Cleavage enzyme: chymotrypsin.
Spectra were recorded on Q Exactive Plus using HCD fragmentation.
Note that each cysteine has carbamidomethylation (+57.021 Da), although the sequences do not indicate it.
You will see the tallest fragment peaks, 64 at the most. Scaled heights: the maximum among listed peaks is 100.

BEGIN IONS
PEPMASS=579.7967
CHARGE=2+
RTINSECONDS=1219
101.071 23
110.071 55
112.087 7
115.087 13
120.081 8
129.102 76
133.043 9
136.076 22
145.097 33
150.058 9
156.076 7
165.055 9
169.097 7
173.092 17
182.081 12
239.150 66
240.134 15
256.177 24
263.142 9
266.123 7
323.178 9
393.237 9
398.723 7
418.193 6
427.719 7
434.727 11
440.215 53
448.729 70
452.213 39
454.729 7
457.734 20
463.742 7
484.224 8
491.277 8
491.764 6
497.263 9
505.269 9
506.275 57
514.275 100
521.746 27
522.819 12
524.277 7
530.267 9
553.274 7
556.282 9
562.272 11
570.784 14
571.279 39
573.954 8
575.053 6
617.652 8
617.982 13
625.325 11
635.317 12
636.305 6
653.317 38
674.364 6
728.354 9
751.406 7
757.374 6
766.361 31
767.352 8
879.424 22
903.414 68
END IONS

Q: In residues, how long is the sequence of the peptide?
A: Number of residues: 9.

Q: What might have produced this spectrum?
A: VRHMESRIM (confident, 99%)

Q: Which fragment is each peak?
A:
* 448.729 = b7 2+
* 903.414 = y7
* 239.150 = b2-NH3
* 506.275 = y4
* 110.071 = Imm-H
* 440.215 = b7-NH3 2+
* 452.213 = y7 2+
* 571.279 = p-NH3 2+
* 653.317 = b5
* 766.361 = y6
* 521.746 = y8-NH3 2+
* 256.177 = b2
* 879.424 = b7-NH3
* 570.784 = p-H2O 2+
* 635.317 = y5
* 625.325 = a5
* 263.142 = y2
* 505.269 = b8 2+
* 150.058 = y1
* 530.267 = y8 2+
* 393.237 = b3
* 112.087 = Imm-R-NH3
* 524.277 = b4

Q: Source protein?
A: Protein NipSnap homolog 1 (NIPSNAP1, Q9BPW8), residues 267 to 275.

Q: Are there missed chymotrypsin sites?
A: Zero missed sites.

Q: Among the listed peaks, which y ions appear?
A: y1, y2, y4, y5, y6, y7 and y8.

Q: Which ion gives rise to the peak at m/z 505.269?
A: m/z 505.269 = b8 2+; the first 8 residues (VRHMESRI), charge 2+.